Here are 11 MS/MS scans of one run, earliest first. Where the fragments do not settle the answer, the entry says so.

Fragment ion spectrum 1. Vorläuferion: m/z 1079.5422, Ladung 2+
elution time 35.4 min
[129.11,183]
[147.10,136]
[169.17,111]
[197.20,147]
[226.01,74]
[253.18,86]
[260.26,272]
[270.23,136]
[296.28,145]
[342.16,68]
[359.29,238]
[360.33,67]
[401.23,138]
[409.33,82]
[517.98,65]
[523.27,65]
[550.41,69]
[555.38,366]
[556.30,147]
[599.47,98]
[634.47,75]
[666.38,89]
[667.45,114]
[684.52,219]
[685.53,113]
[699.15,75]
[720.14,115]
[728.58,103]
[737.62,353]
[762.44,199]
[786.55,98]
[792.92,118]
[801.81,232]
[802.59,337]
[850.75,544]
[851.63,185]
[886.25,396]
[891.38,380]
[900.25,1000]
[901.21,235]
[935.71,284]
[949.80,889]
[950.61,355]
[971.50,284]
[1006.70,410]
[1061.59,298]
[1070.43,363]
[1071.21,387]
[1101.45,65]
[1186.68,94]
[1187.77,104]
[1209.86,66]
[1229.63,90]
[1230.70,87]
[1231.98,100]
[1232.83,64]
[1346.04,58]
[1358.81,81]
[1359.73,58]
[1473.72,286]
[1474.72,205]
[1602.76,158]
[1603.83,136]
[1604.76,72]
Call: IRMPTKEDEEEDEPVVIK as its M+1 isotope
Conf.: 0.99
Other possibilities: none close
PTMs: none
Molecular formula: C92H153N23O34S
Theoretical neutral mass: 2156.0671 Da
Organism: Homo sapiens
Order not shown by the fragments: I1-R2, P4-T5, K6-D8
Annotation: 129.11 y1-H2O; 147.10 y1; 253.18 b2-NH3; 260.26 y2; 270.23 b2; 342.16 y3-NH3; 359.29 y3; 360.33 y3 13C; 401.23 b3; 555.38 y5; 556.30 y5 13C; 599.47 b5; 666.38 y6-H2O; 667.45 y6-NH3; 684.52 y6; 685.53 y6 13C; 737.62 b12²⁺; 850.75 b14²⁺; 900.25 b15²⁺; 935.71 y16-H2O²⁺; 949.80 b16²⁺; 971.50 b8; 1070.43 precursor-H2O²⁺; 1186.68 y10; 1229.63 b10; 1230.70 b10 13C; 1358.81 b11; 1359.73 b11 13C; 1473.72 b12; 1474.72 b12 13C; 1602.76 b13; 1603.83 b13 13C

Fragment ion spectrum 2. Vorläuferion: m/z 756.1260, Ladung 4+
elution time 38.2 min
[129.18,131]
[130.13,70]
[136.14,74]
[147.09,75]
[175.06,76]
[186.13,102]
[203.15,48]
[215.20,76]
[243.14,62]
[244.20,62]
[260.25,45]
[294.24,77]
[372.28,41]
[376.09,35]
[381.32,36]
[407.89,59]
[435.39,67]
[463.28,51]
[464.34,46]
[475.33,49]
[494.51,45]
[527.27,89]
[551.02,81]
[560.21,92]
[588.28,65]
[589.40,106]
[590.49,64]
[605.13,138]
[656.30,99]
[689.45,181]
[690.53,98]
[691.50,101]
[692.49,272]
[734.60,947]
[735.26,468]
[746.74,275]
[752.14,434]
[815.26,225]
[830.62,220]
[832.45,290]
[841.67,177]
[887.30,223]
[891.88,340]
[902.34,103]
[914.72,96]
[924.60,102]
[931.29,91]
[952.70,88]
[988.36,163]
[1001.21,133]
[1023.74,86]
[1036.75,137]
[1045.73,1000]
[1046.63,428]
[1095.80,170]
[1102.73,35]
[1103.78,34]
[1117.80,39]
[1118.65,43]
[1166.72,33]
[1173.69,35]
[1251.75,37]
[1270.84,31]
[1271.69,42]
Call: SGRISSTPTTETIRGIDSDDVQDNSQLK as its M+1 isotope
Conf.: 0.90
Other possibilities: none close
PTMs: none
Molecular formula: C122H206N38O51
Theoretical neutral mass: 3019.4694 Da
Organism: Homo sapiens
Order not shown by the fragments: S1-S6, P8-E11, I13-D20, Q22-D23, S25-Q26
Annotation: 129.18 y1-H2O; 147.09 y1; 243.14 y2-NH3; 260.25 y2; 475.33 y4; 588.28 b6; 589.40 y5; 689.45 b7; 690.53 b7 13C; 832.45 y7; 887.30 b17²⁺ or b9; 902.34 y16²⁺; 952.70 y17²⁺; 988.36 b19²⁺ or b10; 1036.75 b20-H2O²⁺; 1045.73 b20²⁺; 1166.72 y21²⁺; 1251.75 y23-H2O²⁺

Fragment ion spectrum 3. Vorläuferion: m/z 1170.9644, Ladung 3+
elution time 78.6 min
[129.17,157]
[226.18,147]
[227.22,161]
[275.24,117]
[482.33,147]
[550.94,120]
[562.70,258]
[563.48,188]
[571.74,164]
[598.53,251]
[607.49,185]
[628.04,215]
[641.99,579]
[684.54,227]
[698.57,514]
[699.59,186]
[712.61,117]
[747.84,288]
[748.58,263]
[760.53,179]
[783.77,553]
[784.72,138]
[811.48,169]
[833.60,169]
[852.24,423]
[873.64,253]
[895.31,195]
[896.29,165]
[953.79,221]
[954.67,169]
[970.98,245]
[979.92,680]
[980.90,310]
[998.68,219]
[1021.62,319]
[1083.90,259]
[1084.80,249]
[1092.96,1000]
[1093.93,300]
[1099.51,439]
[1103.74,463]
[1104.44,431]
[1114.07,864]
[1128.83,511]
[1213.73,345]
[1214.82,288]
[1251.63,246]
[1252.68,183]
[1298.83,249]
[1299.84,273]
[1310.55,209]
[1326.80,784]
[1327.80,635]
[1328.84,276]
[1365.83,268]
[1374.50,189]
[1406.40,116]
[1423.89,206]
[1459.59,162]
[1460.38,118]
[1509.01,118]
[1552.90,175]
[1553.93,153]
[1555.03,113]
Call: WGAVRAAESLTAIPEPASPQLLETPIHASQIQK as its M+1 isotope
Conf.: 0.90
Other possibilities: none close
PTMs: none
Molecular formula: C157H253N43O48
Theoretical neutral mass: 3508.8678 Da
Organism: Homo sapiens
Order not shown by the fragments: W1-T11, P16-L22, E23-T24, P25-I26, H27-I31, Q32-K33
Annotation: 129.17 y1-H2O; 226.18 b2-H2O; 275.24 y2; 571.74 b11²⁺; 607.49 b12²⁺; 684.54 a7; 712.61 b14²⁺ or b7; 811.48 y7; 852.24 y15²⁺ or b17-H2O²⁺; 979.92 y18²⁺; 1021.62 y9; 1092.96 y20²⁺; 1213.73 b12; 1214.82 b12 13C; 1251.63 y11; 1252.68 y11 13C; 1298.83 a13; 1326.80 b13; 1327.80 b13 13C; 1423.89 b14; 1552.90 b15; 1553.93 b15 13C

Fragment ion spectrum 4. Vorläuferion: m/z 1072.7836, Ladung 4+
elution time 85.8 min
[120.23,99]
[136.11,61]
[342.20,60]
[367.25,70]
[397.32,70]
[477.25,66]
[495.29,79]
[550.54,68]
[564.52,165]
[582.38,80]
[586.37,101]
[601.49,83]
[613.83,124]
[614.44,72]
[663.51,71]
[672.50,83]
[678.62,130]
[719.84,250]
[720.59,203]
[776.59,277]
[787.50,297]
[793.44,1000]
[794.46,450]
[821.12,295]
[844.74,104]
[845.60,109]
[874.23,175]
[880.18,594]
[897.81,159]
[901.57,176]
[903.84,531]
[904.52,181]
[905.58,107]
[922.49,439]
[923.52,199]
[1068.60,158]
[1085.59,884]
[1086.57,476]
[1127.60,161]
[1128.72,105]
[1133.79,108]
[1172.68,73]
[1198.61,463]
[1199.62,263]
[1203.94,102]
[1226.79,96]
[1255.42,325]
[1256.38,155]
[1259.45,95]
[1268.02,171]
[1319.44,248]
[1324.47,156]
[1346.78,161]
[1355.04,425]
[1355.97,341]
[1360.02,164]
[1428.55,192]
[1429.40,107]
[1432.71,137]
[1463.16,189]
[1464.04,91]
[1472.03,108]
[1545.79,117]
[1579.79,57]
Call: LARFIADGGPEVETIALQNNREN(+0.98)QAFSFLYEPNSQGYK
Conf.: 0.25
Other possibilities: LARFIADGGPEVETIALQNN(+0.98)RENQAFSFLYEPNSQGYK [0.20]; LARFIADGGPEVETIALQN(+0.98)NRENQAFSFLYEPNSQGYK [0.20]; LARFIADGGPEVETIALQNNRENQ(+0.98)AFSFLYEPNSQGYK [0.10]
The peaks do not settle the modification site.
Annotation for the first candidate: 120.23 Imm-F; 136.11 Imm-Y; 367.25 y3; 397.32 y7²⁺; 477.25 y4-H2O; 495.29 y4; 564.52 b11²⁺; 582.38 y5; 601.49 b5; 613.83 b12²⁺; 672.50 b6; 678.62 b13²⁺; 787.50 b7; 793.44 y7; 794.46 y7 13C; 821.12 b16²⁺; 880.18 b24³⁺; 901.57 b9; 903.84 b25³⁺; 922.49 y8; 923.52 y8 13C; 1085.59 y9; 1086.57 y9 13C; 1127.60 b11; 1128.72 b11 13C; 1133.79 b21²⁺; 1198.61 y10; 1199.62 y10 13C; 1203.94 y20²⁺; 1226.79 b12; 1255.42 b23²⁺; 1268.02 y21²⁺ or y34³⁺; 1355.04 b25²⁺; 1360.02 y23²⁺; 1432.71 y12; 1545.79 b28²⁺; 1579.79 y13

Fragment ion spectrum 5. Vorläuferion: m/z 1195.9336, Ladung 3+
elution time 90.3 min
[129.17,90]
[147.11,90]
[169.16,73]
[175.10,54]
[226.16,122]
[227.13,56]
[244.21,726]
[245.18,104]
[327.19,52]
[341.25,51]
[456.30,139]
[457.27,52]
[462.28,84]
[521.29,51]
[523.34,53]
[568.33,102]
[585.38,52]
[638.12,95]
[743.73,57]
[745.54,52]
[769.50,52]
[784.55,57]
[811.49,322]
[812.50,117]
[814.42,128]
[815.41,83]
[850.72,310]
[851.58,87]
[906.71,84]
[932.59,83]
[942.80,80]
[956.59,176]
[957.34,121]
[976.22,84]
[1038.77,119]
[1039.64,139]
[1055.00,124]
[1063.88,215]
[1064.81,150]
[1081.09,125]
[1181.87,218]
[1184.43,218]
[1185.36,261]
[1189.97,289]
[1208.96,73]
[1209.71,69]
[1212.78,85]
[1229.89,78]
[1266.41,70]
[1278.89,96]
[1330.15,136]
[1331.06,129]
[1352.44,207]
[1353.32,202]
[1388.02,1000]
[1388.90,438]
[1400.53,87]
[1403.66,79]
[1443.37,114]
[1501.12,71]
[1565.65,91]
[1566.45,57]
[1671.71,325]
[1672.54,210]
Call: RLITGASDSELRVWDIAYLQEIEDPEEPDPK as its M+1 isotope
Conf.: 0.90
Other possibilities: none close
PTMs: none
Molecular formula: C158H246N40O55
Theoretical neutral mass: 3583.7682 Da
Organism: Homo sapiens
Order not shown by the fragments: R1-D8, S9-D15, I16-A17, Y18-E23, P25-E26, P28-D29
Annotation: 129.17 a1 or y1-H2O; 147.11 y1; 226.16 y2-H2O; 244.21 y2; 341.25 y3-H2O; 456.30 y4; 457.27 y4 13C; 523.34 b5-H2O; 568.33 y5-NH3; 585.38 y5; 811.49 y7; 812.50 y7 13C; 814.42 b8; 815.41 b8 13C; 850.72 b15²⁺; 942.80 b17²⁺; 1189.97 precursor-H2O³⁺; 1212.78 y20-H2O²⁺; 1330.15 b23²⁺; 1388.02 b24²⁺; 1501.12 b26²⁺; 1565.65 b27²⁺; 1671.71 b29²⁺

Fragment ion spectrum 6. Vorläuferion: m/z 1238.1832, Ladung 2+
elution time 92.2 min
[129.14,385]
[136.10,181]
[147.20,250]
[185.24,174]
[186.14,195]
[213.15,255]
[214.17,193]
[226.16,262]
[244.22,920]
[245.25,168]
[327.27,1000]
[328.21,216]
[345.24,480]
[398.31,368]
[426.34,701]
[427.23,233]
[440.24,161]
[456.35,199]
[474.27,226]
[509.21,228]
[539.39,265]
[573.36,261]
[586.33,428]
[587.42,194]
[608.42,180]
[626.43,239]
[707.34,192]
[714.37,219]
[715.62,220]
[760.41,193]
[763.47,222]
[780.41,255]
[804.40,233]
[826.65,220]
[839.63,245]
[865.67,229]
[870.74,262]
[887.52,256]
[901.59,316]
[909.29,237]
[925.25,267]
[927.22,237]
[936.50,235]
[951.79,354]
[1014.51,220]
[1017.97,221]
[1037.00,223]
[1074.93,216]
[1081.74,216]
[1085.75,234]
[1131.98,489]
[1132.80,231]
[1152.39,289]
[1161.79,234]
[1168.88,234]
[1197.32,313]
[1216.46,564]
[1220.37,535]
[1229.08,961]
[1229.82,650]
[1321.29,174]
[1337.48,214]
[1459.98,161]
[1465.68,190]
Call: VLNVISLEFSDTRLSNLVETPK as its M+1 isotope
Conf.: 0.99
Other possibilities: none close
PTMs: none
Molecular formula: C110H184N28O36
Theoretical neutral mass: 2473.3428 Da
Organism: Homo sapiens
Order not shown by the fragments: V1-L2, L7-L14, S15-L17
Annotation: 129.14 y1-H2O; 147.20 y1; 185.24 a2; 213.15 b2; 226.16 y2-H2O; 244.22 y2; 327.27 b3; 345.24 y3; 398.31 a4; 426.34 b4; 427.23 b4 13C; 456.35 y4-H2O; 474.27 y4; 539.39 b5; 573.36 y5; 608.42 b6-H2O; 626.43 b6; 887.52 y8; 925.25 y16²⁺; 951.79 b17²⁺; 1085.75 b10-NH3; 1131.98 y20²⁺; 1229.08 precursor-H2O²⁺

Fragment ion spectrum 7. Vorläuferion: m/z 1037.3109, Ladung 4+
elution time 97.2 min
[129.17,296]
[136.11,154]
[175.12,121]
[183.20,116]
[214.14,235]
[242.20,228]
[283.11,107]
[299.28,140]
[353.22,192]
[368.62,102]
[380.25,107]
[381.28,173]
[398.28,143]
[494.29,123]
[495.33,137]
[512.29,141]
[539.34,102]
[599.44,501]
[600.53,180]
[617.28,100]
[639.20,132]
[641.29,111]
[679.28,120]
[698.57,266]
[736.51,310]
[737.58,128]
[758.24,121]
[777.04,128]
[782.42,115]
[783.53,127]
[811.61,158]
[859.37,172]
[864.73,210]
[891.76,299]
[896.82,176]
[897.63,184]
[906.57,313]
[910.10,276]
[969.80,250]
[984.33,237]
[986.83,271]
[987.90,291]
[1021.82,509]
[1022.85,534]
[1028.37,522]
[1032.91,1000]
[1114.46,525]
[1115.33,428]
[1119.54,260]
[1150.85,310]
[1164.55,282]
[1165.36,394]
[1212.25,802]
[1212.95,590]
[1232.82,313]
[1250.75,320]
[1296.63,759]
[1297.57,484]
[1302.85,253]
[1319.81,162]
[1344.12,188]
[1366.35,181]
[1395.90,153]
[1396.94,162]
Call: QLGVNPSTTGTQELKPGLEGSLGVGDTLYLVNGLHPLTLR as its M+1 isotope
Conf.: 0.60
Other possibilities: QLGVNPSTTGTQELKPGLEGSLGVGDTLYLVN(+0.98)GLHPLTLR [0.20]
Organism: Homo sapiens
Annotation for the first candidate: 136.11 Imm-Y; 175.12 y1; 214.14 a2; 242.20 b2; 299.28 b3; 380.25 b4-H2O; 381.28 b4-NH3; 398.28 b4; 494.29 b5-H2O; 495.33 b5-NH3; 512.29 b5; 599.44 y5; 600.53 y5 13C; 698.57 y12²⁺; 736.51 y6; 737.58 y6 13C; 864.73 y25³⁺; 891.76 y16²⁺; 906.57 y8; 969.80 y18²⁺; 1032.91 precursor-H2O⁴⁺; 1150.85 y33³⁺; 1212.25 y35³⁺; 1232.82 y11; 1296.63 y25²⁺ or b13-NH3; 1395.90 y12; 1396.94 y12 13C

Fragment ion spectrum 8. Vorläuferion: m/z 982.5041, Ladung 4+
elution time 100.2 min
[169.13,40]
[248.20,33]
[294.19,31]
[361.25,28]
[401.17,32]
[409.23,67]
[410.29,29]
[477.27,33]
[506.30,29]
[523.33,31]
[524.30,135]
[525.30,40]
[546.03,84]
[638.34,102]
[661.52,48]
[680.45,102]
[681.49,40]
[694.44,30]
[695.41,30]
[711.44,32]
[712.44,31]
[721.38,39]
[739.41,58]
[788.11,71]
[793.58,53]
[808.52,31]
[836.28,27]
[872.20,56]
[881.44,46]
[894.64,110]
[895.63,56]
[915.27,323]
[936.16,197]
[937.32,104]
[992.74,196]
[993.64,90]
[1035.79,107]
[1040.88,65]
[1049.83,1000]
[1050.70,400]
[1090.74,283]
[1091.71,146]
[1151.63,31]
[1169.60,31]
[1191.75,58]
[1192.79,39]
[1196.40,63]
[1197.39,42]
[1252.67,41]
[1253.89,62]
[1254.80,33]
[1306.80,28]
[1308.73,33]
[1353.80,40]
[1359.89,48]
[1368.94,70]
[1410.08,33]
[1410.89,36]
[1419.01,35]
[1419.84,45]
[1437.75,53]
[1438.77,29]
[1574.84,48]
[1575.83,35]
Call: REDYFGITNLVEHPAQLNPPVDNDTPVTLGVYLTK as its M+1 isotope
Conf.: 0.30
Other possibilities: REDYFGITNLVEHPAQLN(+0.98)PPVDNDTPVTLGVYLTK [0.30]; REDYFGITNLVEHPAQLNPPVDN(+0.98)DTPVTLGVYLTK [0.15]; REDYFGITNLVEHPAQ(+0.98)LNPPVDNDTPVTLGVYLTK [0.10]
Organism: Homo sapiens
Annotation for the first candidate: 248.20 y2; 361.25 y3; 401.17 b3; 506.30 y4-H2O; 524.30 y4; 525.30 y4 13C; 546.03 y10²⁺; 680.45 y6; 681.49 y6 13C; 711.44 b5; 788.11 b13²⁺; 793.58 y7; 881.44 b7; 894.64 y8; 895.63 y8 13C; 915.27 y17²⁺; 936.16 b16²⁺; 992.74 b17²⁺; 993.64 y9; 1049.83 b18²⁺; 1090.74 y10; 1091.71 y10 13C; 1191.75 y11; 1192.79 y11 13C; 1196.40 b21²⁺; 1253.89 b22²⁺; 1306.80 y12; 1308.73 b11; 1437.75 b12; 1438.77 b12 13C; 1574.84 b13; 1575.83 b13 13C

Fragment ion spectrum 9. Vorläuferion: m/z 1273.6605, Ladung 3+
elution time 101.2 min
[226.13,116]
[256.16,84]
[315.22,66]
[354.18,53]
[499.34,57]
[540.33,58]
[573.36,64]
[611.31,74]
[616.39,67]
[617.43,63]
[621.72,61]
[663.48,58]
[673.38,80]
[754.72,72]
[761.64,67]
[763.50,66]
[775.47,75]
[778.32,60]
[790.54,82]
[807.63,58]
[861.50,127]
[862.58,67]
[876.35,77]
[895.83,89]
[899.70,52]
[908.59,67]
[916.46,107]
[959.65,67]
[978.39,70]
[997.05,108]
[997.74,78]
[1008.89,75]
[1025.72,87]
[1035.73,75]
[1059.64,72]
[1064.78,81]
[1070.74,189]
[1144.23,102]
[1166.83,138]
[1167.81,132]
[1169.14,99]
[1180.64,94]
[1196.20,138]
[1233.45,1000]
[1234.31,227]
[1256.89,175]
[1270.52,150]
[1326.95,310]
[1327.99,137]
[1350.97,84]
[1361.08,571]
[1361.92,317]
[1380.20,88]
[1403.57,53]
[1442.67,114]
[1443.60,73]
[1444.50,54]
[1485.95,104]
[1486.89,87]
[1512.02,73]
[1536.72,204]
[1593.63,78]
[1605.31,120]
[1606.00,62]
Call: TATVNFITSYPGSSYIFVQESPTPQIKPEYLALR as its M+1 isotope
Conf.: 0.40
Other possibilities: TATVNFITSYPGSSYIFVQ(+0.98)ESPTPQIKPEYLALR [0.15]
The 1 Da shift has two readings: isotope or deamidation.
Annotation for the first candidate: 256.16 b3-H2O; 763.50 y13²⁺; 861.50 y7; 862.58 y7 13C; 916.46 b17-H2O²⁺; 1361.08 y24²⁺; 1442.67 y25²⁺; 1485.95 y26²⁺; 1536.72 y27²⁺

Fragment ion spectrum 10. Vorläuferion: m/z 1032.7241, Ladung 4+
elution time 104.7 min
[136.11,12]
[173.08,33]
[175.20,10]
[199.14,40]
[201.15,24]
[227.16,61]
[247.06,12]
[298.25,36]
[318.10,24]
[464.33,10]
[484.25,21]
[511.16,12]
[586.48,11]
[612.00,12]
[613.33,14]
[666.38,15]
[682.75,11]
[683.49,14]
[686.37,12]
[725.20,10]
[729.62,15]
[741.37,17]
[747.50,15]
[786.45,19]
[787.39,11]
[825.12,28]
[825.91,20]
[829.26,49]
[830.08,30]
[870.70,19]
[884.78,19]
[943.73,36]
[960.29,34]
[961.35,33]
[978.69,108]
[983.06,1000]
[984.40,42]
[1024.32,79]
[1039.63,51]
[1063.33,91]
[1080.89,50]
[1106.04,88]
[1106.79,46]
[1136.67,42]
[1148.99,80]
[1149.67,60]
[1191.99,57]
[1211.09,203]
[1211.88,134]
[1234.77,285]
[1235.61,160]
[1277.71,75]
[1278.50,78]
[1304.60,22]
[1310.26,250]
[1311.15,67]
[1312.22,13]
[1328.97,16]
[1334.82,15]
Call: AEPEAGEEQAGDDRDSGGPVLQFDYEAVANRLFEMASR as its M+1 isotope
Conf.: 0.90
Other possibilities: none close
PTMs: none
Molecular formula: C174H264N50O65S
Theoretical neutral mass: 4125.8610 Da
Organism: Homo sapiens
Order not shown by the fragments: A1-E2, E4-Q9, A10-D13, R14-R38
Annotation: 173.08 a2; 201.15 b2; 298.25 b3; 943.73 y25³⁺; 1063.33 y29³⁺

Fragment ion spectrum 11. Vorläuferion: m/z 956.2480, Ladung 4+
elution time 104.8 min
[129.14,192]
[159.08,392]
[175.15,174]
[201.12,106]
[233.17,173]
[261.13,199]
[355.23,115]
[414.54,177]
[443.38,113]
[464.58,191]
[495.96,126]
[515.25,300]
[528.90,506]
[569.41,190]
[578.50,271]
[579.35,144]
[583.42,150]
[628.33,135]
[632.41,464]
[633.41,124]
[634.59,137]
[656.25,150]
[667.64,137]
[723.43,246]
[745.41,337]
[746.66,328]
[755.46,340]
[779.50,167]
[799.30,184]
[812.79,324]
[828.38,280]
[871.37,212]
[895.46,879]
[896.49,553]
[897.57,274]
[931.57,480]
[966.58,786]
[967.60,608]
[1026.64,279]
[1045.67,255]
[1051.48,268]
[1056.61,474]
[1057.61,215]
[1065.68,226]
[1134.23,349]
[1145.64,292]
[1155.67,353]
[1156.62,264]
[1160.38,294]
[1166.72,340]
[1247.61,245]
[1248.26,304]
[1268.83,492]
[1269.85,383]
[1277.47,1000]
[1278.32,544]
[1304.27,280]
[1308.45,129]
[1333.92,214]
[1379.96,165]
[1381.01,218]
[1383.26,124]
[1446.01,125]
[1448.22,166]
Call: TRGSIPTDVEVLPTETEIHN(+0.98)EPFLTLWLTQVER
Conf.: 0.45
Other possibilities: TRGSIPTDVEVLPTETEIHNEPFLTLWLTQVER as its M+1 isotope [0.35]
The 1 Da shift has two readings: isotope or deamidation.
Annotation for the first candidate: 159.08 Imm-W; 175.15 y1; 464.58 b9²⁺; 515.25 b5; 528.90 b10²⁺; 578.50 b11²⁺; 632.41 y5; 633.41 y5 13C; 745.41 y6; 828.38 b8; 931.57 y7; 1026.64 y8-H2O or b27³⁺; 1056.61 b10; 1057.61 b10 13C; 1145.64 y9; 1155.67 b11; 1156.62 b11 13C; 1268.83 b12; 1269.85 b12 13C; 1277.47 y21²⁺; 1381.01 b25-H2O²⁺; 1448.22 y24²⁺

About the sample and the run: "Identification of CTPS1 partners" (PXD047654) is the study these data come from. Species: Homo sapiens. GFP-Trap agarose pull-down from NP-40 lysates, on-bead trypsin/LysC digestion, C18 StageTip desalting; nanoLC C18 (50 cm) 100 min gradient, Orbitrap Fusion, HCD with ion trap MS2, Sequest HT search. The sample was digested using trypsin. Acquired on Orbitrap Fusion with HCD. Low-resolution MS/MS; allow 0.5 m/z on fragment masses.